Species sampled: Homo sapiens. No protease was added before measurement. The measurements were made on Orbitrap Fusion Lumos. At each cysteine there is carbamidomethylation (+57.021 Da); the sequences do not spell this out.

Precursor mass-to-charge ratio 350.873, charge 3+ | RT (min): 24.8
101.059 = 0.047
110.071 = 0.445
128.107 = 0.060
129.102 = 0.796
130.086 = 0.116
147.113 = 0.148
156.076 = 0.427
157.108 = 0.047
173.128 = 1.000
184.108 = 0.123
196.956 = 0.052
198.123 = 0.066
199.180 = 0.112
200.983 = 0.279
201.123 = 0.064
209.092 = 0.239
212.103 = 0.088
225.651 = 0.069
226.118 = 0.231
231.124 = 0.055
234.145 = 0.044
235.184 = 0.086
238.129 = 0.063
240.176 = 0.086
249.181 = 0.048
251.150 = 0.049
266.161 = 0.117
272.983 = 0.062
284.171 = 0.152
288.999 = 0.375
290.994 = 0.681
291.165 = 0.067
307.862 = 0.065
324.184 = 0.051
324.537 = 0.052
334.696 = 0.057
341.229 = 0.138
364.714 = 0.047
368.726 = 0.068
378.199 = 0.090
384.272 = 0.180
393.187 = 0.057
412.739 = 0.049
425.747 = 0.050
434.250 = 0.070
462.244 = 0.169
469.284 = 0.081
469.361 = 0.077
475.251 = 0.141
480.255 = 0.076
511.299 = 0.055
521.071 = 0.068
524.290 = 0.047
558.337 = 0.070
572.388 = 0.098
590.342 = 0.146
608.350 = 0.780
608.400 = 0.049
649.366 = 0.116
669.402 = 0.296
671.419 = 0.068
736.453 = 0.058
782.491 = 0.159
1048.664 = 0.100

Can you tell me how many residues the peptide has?
It contains 9 residues.

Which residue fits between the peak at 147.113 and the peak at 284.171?
The difference is 137.058, which corresponds to histidine (H), residue mass 137.059.

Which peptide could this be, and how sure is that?
SLNKPNIHK
Match probability: 0.99

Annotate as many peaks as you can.
110.07 = imm. H, 129.10 = y1-H2O, 130.09 = y1-NH3, 147.11 = y1, 173.13 = a2, 201.12 = b2, 266.16 = y2-H2O, 284.17 = y2, 368.73 = y6(2+), 425.75 = y7(2+), 462.24 = internal-PNIH, 511.30 = y4, 608.35 = y5

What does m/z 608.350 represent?
The peak at m/z 608.350 is y5: the last 5 residues (PNIHK), charge 1+.

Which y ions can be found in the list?
y1, y2, y4, y5, y6 and y7.

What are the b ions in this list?
b2.

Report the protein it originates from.
Zinc finger protein 251 (ZNF251, Q9BRH9), residues 154 to 162.